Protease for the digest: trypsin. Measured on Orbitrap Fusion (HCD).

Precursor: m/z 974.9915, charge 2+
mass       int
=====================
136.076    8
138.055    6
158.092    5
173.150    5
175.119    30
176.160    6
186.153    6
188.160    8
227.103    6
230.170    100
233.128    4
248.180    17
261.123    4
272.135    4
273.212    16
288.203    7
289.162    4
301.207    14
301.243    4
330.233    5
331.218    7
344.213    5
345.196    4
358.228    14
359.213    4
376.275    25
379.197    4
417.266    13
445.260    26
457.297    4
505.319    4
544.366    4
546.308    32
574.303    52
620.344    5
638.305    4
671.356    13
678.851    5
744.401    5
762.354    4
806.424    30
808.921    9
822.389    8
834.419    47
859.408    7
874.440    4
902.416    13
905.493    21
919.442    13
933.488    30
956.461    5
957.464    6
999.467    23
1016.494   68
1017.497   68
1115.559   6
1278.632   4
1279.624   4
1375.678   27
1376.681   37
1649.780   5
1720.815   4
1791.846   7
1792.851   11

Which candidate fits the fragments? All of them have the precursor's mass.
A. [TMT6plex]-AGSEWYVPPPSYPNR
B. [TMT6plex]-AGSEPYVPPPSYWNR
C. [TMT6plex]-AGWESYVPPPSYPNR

B - [TMT6plex]-AGSEPYVPPPSYWNR. b and y ions matched: 7 for A, 16 for B and 4 for C.

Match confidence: 0.99
Assignments: 230.170: intact tag, 1016.494: y8, 1017.497: y8+i, 574.303: b4, 834.419: b6, 1376.681: y11+i, 546.308: a4, 175.119: y1, 806.424: a6, 933.488: b7, 1375.678: y11, 445.260: b3, 999.467: y8-NH3, 905.493: a7, 273.212: a1, 301.207: b1, 358.228: b2, 417.266: a3, 671.356: b5, 902.416: y7-NH3, 919.442: y7, 136.076: imm. Y, 822.389: y6, 1115.559: y9, 227.103: int. EP, 158.092: y1-NH3, 330.233: a2, 261.123: int. PY, 272.135: y2-NH3, 289.162: y2, 1278.632: y10, 638.305: y4, 233.128: int. PY-CO, 379.197: int. PPPS